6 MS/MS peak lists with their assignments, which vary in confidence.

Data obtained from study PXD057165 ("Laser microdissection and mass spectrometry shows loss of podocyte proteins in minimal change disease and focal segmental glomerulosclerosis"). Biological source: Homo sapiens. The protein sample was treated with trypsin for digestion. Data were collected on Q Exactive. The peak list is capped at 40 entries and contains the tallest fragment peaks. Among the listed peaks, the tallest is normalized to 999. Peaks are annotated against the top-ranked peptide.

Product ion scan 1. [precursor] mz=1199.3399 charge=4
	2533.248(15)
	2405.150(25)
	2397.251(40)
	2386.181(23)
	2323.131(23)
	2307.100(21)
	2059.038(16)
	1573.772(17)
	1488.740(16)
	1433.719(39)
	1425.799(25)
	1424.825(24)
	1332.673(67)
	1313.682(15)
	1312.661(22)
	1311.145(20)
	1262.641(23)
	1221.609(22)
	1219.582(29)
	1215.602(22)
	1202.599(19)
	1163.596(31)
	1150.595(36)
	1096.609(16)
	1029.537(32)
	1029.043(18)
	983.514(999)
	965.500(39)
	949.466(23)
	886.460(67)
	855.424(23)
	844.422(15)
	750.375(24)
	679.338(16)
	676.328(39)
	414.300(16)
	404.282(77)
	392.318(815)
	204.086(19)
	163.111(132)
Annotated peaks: -
Best hit: unassigned

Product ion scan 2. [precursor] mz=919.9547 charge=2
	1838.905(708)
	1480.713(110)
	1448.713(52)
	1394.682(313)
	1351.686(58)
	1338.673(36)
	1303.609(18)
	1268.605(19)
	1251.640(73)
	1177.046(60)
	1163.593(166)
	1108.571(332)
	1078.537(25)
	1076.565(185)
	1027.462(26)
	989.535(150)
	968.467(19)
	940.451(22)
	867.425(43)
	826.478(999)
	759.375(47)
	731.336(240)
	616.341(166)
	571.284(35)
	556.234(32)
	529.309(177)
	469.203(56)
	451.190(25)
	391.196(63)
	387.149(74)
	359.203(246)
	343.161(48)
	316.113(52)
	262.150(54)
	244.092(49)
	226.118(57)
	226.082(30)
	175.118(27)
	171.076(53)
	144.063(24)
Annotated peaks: -
Best hit: unidentified

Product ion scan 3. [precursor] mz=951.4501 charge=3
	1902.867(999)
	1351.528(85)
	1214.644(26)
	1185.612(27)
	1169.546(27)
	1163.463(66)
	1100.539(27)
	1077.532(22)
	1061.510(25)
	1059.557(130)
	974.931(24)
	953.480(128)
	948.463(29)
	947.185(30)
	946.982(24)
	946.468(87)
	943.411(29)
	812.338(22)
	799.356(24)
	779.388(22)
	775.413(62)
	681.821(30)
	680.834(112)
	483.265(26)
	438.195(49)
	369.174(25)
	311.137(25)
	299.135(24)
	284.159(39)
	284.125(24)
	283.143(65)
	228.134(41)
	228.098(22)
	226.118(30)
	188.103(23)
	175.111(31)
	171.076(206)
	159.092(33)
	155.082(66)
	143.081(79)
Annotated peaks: -
Best hit: no peptide assigned

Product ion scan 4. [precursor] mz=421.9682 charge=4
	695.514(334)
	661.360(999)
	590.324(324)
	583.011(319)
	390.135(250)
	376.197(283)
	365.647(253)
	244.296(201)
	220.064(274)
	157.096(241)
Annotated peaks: y5 590.324; y6 661.360
Best hit: IQMQEKHEAVMNVK (35%); or another sequence or form (65%)

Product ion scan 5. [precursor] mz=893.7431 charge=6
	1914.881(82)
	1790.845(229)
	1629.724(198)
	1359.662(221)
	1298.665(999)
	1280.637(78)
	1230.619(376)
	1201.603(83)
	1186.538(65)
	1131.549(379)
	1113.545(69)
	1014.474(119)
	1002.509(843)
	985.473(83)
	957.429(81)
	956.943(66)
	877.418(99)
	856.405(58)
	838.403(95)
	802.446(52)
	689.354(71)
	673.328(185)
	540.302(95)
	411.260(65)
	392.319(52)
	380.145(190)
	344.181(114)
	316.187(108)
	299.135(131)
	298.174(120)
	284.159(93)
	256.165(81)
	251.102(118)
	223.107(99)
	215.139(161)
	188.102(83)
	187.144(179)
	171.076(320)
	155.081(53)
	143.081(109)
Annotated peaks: -
Best hit: no confident match

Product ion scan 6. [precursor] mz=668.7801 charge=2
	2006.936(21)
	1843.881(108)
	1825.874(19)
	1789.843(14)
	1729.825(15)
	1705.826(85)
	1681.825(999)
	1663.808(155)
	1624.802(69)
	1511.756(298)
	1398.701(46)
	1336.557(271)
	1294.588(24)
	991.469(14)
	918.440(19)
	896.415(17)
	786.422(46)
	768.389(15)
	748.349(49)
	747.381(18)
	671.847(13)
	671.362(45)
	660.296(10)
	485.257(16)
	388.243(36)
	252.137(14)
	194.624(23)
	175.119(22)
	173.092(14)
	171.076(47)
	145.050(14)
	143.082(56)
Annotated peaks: -
Best hit: unidentified